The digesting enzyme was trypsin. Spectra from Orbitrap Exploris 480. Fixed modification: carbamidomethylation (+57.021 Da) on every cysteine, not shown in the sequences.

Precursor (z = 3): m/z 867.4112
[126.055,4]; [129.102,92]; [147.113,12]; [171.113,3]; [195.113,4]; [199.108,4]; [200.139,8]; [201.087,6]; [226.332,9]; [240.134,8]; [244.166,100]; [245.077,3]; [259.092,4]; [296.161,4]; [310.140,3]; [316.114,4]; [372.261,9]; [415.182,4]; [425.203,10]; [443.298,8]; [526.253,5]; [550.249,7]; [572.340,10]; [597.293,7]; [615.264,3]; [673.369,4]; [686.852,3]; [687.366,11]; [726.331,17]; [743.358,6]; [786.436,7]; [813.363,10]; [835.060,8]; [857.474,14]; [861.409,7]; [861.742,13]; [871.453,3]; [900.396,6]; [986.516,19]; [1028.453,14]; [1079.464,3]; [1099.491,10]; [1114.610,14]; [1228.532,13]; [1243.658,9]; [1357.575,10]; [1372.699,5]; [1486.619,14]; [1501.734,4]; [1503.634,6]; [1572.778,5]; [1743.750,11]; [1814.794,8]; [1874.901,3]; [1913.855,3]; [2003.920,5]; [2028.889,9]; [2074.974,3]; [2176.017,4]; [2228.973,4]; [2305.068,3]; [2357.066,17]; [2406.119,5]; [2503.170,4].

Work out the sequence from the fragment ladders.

Since the precursor at m/z 867.4112 has charge 3+, its neutral mass is 2599.212 Da.

The y series is read from the C-terminus and starts from water plus a proton (19.018):
y1 147.113: +128.095 = K
y2 244.166: +97.053 = P
y3 372.261: +128.095 = K
y4 443.298: +71.037 = A
y5 572.340: +129.042 = E
y6 687.366: +115.026 = D
y7 786.436: +99.070 = V
y8 857.474: +71.038 = A
y9 986.516: +129.042 = E
y10 1114.610: +128.094 = K
y11 1243.658: +129.048 = E
y12 1372.699: +129.041 = E
y13 1501.734: +129.035 = E
y14 1572.778: +71.044 = A
y? 1874.901: +302.123 = an open gap
y? 2074.974: +200.073 = perhaps A + E (order unknown)
y? 2176.017: +101.043 = T
y? 2305.068: +129.051 = E
y? 2406.119: +101.051 = T
y? 2503.170: +97.051 = P
Step from the last y ion to MH+: 97.05 = P

Here is the b series, read from the N-terminus and starting from a proton (1.007):
b2 195.113: +194.106 = maybe P + P
b3 296.161: +101.048 = T
b4 425.203: +129.042 = E
b5 526.253: +101.050 = T
b6 597.293: +71.040 = A
b7 726.331: +129.038 = E
b8 813.363: +87.032 = S
b9 900.396: +87.033 = S
b10 1028.453: +128.057 = Q
b11 1099.491: +71.038 = A
b12 1228.532: +129.041 = E
b13 1357.575: +129.043 = E
b14 1486.619: +129.044 = E
b16 1743.750: +257.131 = perhaps A + W, or E + K, or R + T (order unknown)
b17 1814.794: +71.044 = A
b18 1913.855: +99.061 = V
b19 2028.889: +115.034 = D
b21 2228.973: +200.084 = perhaps A + E (order unknown)
b22 2357.066: +128.093 = K
Step from the final b ion to the whole peptide (MH+ - H2O): 225.14 = perhaps K + P (order unknown)

The matched sequence, PPTETAESSQAEEEKEAVDEAKPK, has a theoretical mass of 2599.214 Da.

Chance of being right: 0.99
Annotation:
m/z 129.102: y1-18
m/z 147.113: y1
m/z 171.113: internal-AV
m/z 195.113: b2
m/z 199.108: internal-PT
m/z 200.139: internal-AK
m/z 201.087: internal-AE
m/z 244.166: y2
m/z 245.077: internal-DE
m/z 259.092: internal-EE
m/z 296.161: b3
m/z 316.114: internal-DEA
m/z 372.261: y3
m/z 415.182: internal-EAVD
m/z 425.203: b4
m/z 443.298: y4
m/z 526.253: b5
m/z 572.340: y5
m/z 597.293: b6
m/z 686.852: y12^2+
m/z 687.366: y6
m/z 726.331: b7
m/z 786.436: y7
m/z 813.363: b8
m/z 835.060: y23^3+
m/z 857.474: y8
m/z 861.409: precursor-18^3+
m/z 861.742: precursor-17^3+
m/z 900.396: b9
m/z 986.516: y9
m/z 1028.453: b10
m/z 1079.464: b20^2+
m/z 1099.491: b11
m/z 1114.610: y10
m/z 1228.532: b12
m/z 1243.658: y11
m/z 1357.575: b13
m/z 1372.699: y12
m/z 1486.619: b14
m/z 1501.734: y13
m/z 1572.778: y14
m/z 1743.750: b16
m/z 1814.794: b17
m/z 1874.901: y17
m/z 1913.855: b18
m/z 2028.889: b19
m/z 2074.974: y19
m/z 2176.017: y20
m/z 2228.973: b21
m/z 2305.068: y21
m/z 2357.066: b22
m/z 2406.119: y22
m/z 2503.170: y23